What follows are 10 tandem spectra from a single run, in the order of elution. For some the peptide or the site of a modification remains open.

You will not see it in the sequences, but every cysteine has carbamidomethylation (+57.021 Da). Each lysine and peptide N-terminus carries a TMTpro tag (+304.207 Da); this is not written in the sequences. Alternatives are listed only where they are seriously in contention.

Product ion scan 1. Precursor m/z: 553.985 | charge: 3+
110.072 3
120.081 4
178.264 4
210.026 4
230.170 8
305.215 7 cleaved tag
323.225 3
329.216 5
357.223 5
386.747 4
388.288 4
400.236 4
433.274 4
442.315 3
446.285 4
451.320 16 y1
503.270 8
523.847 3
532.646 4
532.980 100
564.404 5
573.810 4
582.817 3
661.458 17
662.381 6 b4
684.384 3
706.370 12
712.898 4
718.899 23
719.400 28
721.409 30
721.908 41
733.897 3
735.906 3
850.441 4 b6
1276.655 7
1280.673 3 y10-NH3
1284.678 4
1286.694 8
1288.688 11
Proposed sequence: GTAQMGLGTSK isolated at M+1 (tentative, 50%) / anything else (tentative, 50%)
Precursor neutral mass: 1658.933 Da (M+1 peak)

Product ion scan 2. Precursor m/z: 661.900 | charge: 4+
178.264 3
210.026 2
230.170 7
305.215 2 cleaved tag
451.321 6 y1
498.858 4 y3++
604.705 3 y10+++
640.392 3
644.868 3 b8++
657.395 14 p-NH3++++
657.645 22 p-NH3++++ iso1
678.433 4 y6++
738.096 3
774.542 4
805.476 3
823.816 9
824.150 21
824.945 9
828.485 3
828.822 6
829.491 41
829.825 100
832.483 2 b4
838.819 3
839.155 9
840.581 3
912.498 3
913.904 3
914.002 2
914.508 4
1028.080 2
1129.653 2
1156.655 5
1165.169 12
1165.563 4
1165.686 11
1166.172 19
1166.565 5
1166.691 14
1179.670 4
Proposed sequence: ERLEAQTRPFDLKK isolated at M+1 (tentative, 55%) / anything else (tentative, 45%)
Precursor neutral mass: 2643.571 Da (M+1 peak)

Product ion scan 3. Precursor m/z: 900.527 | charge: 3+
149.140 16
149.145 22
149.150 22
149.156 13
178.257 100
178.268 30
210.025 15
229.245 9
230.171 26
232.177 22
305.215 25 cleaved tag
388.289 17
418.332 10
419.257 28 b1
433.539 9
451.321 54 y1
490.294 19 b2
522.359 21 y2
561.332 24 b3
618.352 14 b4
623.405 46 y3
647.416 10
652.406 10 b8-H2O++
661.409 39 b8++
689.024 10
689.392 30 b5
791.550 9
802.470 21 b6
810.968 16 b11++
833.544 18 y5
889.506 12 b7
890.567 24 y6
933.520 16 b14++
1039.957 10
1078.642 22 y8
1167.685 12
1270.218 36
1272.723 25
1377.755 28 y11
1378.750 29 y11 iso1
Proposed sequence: NAAGAISKPSDSTGPITAK isolated at M+1 (firm, 99%)
Formula: C99[13C]21H203N25[15N]6O37
Precursor neutral mass: 2698.559 Da (M+1 peak)

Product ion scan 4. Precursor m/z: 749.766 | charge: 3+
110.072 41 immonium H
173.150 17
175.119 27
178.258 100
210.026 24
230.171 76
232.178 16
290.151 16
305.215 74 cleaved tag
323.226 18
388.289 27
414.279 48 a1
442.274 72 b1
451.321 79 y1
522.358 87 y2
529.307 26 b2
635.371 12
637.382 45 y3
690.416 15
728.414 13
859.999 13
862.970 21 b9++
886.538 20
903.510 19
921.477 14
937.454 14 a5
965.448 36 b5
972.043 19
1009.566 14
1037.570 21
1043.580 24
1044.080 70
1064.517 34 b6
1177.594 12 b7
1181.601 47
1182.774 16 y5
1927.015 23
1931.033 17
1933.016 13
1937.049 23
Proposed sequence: HSFCEVLKDAK isolated at M+1 (firm, 99%)
Formula: C82[13C]21H167N19[15N]6O27S
Precursor neutral mass: 2246.276 Da (M+1 peak)

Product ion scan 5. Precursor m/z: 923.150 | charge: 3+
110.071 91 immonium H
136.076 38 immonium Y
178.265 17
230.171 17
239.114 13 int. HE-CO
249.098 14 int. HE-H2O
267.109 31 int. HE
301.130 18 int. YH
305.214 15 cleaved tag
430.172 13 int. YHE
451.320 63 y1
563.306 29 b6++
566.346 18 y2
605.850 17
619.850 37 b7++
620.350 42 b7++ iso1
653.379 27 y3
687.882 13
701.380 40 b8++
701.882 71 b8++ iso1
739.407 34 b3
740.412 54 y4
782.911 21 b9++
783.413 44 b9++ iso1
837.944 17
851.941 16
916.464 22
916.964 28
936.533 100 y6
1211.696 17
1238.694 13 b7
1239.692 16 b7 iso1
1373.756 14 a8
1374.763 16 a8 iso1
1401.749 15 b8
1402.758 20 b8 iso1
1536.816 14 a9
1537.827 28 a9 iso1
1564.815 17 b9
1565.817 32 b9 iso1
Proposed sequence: RYDLLCLYYHEPVSSDK isolated at M+1 (firm, 99%)
Formula: C113[13C]14H194N26[15N]4O36S
Precursor neutral mass: 2766.428 Da (M+1 peak)

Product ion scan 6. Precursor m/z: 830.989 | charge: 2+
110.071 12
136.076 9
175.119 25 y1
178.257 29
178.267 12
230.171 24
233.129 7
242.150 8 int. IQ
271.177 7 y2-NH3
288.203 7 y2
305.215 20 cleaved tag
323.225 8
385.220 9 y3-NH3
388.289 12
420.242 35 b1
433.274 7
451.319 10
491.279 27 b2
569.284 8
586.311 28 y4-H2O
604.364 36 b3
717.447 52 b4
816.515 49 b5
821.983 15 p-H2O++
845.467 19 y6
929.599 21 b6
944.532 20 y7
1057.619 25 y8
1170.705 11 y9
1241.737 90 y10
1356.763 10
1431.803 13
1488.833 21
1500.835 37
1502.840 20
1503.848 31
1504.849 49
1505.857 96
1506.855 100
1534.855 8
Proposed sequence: DALLVIQW[Oxidation]NIR (fair, 75%) / anything else (speculative, 25%)
Precursor neutral mass: 1659.963 Da

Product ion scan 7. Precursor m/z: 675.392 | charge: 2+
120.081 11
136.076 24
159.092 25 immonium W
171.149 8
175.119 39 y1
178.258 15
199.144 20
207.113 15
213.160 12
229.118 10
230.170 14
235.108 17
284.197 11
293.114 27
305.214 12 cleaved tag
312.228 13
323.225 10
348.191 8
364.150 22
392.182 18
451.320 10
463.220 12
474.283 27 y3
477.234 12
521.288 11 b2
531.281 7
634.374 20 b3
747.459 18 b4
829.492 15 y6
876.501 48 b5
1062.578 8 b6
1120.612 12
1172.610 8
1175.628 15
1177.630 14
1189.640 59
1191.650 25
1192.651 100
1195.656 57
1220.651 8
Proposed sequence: SELLEWIR (firm, 99%)
Formula: C56[13C]7H101N13[15N]2O17
Precursor neutral mass: 1348.769 Da

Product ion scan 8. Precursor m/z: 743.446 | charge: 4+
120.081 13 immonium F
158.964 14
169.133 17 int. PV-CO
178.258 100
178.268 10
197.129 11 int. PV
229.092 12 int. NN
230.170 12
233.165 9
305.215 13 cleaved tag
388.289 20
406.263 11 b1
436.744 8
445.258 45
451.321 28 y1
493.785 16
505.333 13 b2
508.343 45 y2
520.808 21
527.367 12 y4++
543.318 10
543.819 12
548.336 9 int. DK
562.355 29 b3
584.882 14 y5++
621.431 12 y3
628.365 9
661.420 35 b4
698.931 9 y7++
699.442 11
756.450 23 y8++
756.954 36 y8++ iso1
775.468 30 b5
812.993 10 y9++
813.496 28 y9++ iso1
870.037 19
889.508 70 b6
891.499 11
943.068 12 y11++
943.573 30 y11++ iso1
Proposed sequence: TVGVNNPVFLLDEVDKLGK isolated at M+1 (firm, 99%)
Formula: C117[13C]21H228N26[15N]6O38
Precursor neutral mass: 2969.755 Da (M+1 peak)

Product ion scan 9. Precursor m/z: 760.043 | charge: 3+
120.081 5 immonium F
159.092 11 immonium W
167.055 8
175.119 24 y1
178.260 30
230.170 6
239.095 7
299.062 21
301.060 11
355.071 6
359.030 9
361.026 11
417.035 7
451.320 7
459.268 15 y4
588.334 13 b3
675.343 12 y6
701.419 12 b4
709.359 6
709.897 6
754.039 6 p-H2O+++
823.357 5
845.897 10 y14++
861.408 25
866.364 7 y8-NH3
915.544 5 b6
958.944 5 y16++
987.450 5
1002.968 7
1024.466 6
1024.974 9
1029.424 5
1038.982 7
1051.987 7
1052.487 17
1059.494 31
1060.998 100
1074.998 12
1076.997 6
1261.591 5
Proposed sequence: GPELLTM[Oxidation]WFGESEANVR and a sodium ion in place of a proton (+21.982 Da), position not fixed by the fragments (speculative, 30%) / GPELLTMW[Oxidation]FGESEANVR + a sodium ion in place of a proton (+21.982 Da) (site open) (speculative, 5%) / anything else (fair, 65%)
The site of the modification is ambiguous.
Precursor neutral mass: 2277.107 Da

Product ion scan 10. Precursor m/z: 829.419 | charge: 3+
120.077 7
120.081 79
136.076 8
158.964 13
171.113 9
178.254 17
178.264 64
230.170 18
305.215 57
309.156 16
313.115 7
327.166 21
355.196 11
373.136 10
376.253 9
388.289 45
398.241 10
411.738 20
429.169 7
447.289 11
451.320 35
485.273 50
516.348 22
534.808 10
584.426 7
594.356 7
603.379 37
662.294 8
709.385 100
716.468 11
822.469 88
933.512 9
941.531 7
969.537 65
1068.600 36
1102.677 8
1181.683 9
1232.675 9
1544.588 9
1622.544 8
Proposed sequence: no confident match
Precursor neutral mass: 2485.235 Da

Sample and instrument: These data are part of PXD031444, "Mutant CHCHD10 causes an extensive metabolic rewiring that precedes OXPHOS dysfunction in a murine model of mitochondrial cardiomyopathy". Sample species: Mus musculus. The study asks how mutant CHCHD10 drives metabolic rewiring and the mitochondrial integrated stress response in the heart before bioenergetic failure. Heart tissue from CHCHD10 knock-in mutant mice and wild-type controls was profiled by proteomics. Experimental condition: material: heart. Proteins were proteolysed with trypsin. How were the spectra acquired? On Orbitrap Fusion Lumos, using HCD.